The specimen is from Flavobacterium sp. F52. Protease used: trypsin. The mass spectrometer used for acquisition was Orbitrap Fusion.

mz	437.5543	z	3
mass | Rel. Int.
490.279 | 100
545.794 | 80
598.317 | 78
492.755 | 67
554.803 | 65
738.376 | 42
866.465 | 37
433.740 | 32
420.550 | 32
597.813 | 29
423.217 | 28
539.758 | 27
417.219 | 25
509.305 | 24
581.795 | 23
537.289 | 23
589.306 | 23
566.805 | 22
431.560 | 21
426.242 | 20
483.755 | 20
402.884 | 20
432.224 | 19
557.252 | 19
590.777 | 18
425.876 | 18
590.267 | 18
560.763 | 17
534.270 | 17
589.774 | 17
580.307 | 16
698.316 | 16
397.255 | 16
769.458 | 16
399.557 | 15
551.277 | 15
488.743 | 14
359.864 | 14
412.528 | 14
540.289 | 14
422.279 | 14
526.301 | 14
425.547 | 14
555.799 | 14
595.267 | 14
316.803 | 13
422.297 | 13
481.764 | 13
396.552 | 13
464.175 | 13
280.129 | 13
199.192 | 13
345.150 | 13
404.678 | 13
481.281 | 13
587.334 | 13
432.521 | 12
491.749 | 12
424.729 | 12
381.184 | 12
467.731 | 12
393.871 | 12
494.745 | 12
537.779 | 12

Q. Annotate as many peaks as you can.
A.
* 422.279 = y3
* 424.729 = y7-H2O(2+)
* 431.560 = precursor-H2O(3+)
* 433.740 = y7(2+)
* 464.175 = int. NDSF
* 481.281 = y8-H2O(2+)
* 481.764 = y8-NH3(2+)
* 490.279 = y8(2+)
* 509.305 = y4
* 545.794 = y9-H2O(2+)
* 554.803 = y9(2+)
* 589.306 = y10-H2O(2+)
* 598.317 = y10(2+)
* 738.376 = y6
* 866.465 = y7

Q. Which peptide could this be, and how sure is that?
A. {"DSELKNDSFKK": "99%"}